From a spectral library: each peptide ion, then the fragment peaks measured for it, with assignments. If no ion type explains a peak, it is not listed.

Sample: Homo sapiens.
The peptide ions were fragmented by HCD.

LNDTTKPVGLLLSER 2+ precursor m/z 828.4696
169.134  2 int(PV-CO)
175.120  8 y1
197.130  2 int(PV)
212.140  2 int(TK-H2O)
228.134  3 b2
230.078  3 int(ND)
230.151  8 int(TK)
343.164  5 b3
391.195  5 y3
444.211  2 b4
504.281  13 y4
527.250  6 b5-H2O
545.263  2 b5
617.366  8 y5
714.912  6 y13^2
762.924  2 y14-H2O^2
763.412  2 y14-NH3^2
771.930  17 y14^2
787.472  14 y7
819.465  3 p-H2O^2
886.541  3 y8
966.573  2 y9-NH3
983.590  100 y9
1111.687  10 y10
1212.739  5 y11
Est. probability: 99%